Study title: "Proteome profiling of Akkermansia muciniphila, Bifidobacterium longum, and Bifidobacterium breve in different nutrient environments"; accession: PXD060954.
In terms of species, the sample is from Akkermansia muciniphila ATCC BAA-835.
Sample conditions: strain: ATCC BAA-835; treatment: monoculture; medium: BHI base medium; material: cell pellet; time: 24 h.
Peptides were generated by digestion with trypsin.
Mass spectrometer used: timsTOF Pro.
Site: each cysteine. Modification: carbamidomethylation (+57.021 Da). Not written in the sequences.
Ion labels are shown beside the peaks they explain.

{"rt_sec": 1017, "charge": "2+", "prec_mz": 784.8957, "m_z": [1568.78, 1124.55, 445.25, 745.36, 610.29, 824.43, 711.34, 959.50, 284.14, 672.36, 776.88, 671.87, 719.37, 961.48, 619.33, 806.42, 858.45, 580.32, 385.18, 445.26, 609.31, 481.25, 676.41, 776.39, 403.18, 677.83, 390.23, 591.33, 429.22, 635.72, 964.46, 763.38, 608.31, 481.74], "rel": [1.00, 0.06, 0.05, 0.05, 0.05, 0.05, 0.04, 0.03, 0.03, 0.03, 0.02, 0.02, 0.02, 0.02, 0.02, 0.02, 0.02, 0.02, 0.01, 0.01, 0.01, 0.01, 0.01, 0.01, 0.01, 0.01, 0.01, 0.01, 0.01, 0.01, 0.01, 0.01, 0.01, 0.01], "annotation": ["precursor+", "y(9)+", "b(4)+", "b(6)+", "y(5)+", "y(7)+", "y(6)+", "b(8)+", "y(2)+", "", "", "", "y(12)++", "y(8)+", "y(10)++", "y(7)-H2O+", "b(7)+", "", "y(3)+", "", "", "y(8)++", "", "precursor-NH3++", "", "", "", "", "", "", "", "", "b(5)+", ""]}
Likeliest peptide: MSILYHLTPQTQH - 99%
PTMs: none
Formula: C70H109N19O20S
Precursor mass error: -3.1 ppm
Matched intensity: 87%
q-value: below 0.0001
Taxon: Akkermansia muciniphila
Precursor neutral mass: 1567.777 Da
Order taken from the database: S2-I3, P9-Q10, Q12-H13